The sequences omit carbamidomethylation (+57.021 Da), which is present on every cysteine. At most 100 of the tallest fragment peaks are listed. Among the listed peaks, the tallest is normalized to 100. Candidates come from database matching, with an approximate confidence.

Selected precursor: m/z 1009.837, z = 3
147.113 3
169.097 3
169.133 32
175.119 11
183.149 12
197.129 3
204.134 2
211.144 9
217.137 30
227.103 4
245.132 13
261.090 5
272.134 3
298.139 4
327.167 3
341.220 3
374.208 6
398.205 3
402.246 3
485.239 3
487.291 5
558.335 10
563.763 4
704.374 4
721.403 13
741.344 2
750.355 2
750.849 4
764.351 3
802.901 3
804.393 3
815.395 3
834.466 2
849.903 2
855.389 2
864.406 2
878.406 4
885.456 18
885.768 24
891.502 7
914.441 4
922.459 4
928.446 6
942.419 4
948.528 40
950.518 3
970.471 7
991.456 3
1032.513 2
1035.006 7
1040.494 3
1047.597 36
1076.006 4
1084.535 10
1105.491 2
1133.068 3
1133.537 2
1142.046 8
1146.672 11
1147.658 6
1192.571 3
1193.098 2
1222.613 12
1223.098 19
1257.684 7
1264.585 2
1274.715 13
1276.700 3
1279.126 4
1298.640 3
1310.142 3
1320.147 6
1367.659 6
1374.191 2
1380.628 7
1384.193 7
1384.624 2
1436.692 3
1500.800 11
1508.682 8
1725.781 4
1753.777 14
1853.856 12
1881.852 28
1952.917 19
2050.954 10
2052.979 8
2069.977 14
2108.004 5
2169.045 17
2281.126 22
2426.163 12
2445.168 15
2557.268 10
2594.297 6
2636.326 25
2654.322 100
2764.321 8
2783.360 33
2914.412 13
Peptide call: LMEPIYLVEIQCPEQVVGGIYGVLNR with a calcium ion in place of two protons (+37.947 Da) (unlocalised)
Estimated confidence: 90%
Ion assignments: 175.12 -> y(1); 183.15 -> int(PI-CO); 211.14 -> int(PI); 217.14 -> a(2); 227.10 -> int(EP); 245.13 -> b(2); 261.09 -> int(ME); 272.13 -> y(2)-NH3; 374.21 -> int(PIY); 402.25 -> y(3); 487.29 -> int(PIYL); 558.34 -> y(5); 704.37 -> y(6)-NH3; 721.40 -> y(6); 891.50 -> y(8); 948.53 -> y(9); 1035.01 -> y(18)++; 1047.60 -> y(10); 1076.01 -> y(19)-NH3++; 1084.54 -> y(19)++; 1146.67 -> y(11); 1222.61 -> y(21)++; 1257.68 -> y(12)-NH3; 1274.72 -> y(12); 1279.13 -> y(22)++; 1367.66 -> b(11); 1500.80 -> y(14); 1725.78 -> a(14); 1753.78 -> b(14); 1853.86 -> a(15); 1881.85 -> b(15); 2050.95 -> y(18)-H2O; 2281.13 -> y(20); 2426.16 -> y(21)-H2O; 2557.27 -> y(22); 2636.33 -> y(23)-H2O; 2654.32 -> y(23); 2783.36 -> y(24); 2914.41 -> y(25)

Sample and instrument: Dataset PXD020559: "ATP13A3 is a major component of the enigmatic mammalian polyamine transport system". Sample from Cricetulus griseus. Experimental condition: strain: CHO cells; material: cells; extract: membrane fraction. Peptides were produced with trypsin as the protease. Spectrometer: Q Exactive HF. Fragment m/z values are singly charged equivalents where a charge could be assigned, and as recorded otherwise.